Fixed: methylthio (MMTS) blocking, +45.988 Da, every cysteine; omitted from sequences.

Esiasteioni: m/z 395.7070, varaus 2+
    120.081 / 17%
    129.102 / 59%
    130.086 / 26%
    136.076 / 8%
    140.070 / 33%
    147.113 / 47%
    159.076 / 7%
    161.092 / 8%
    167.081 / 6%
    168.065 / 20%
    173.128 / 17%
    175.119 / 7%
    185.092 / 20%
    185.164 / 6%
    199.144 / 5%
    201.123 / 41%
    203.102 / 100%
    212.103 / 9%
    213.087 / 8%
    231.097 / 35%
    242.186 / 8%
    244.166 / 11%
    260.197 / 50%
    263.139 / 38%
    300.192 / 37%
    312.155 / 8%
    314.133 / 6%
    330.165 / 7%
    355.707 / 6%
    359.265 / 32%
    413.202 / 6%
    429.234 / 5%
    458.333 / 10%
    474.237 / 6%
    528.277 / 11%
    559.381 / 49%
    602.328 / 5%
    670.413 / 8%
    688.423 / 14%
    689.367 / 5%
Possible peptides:
1. TSKPNPF 80%
Observed mass: 789.399 Da
Assignments:
F immonium 120.081
a2 161.092
y2 263.139
y4 474.237
b5 528.277
y5 602.328
y6 689.367

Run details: The specimen is from Marchantia polymorpha. Digestion: trypsin. Fragmentation by HCD; spectra measured on Orbitrap Exploris 480.